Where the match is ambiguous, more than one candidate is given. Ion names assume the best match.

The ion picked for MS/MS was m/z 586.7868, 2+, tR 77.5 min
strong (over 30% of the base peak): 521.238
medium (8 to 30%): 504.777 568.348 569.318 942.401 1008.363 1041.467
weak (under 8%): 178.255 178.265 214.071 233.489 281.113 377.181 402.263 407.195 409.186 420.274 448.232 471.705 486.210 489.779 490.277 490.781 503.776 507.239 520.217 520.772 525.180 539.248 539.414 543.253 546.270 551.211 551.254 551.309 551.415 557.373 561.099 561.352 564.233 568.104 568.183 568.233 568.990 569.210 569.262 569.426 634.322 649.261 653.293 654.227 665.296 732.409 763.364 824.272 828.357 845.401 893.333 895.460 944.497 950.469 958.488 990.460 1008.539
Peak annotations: 407.195: y3, 634.322: y5, 763.364: y6, 539.248: b4, 653.293: b5, 1041.467: b8, 521.238: b4-H2O
Call: VYFENLM(ox)QL
Est. probability: 0.90
Precursor error: +0.6 ppm | Bond coverage: 5 of 8 | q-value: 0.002 | Protein: Tyrosine-protein kinase CSK (CSK, P41240) | Protein positions: 144-152 | Stretches of unproven order: V1-F3, M7-Q8

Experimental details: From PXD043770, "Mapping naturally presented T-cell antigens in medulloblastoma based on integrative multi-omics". In terms of species, the sample is from Homo sapiens. Sample conditions: material: brain tumor tissue; clinical group: medulloblastoma; extract: HLA class I immunoprecipitation (W6/32). No protease was used to prepare these peptides. The instrument was Orbitrap Fusion Lumos, and the fragmentation method was CID.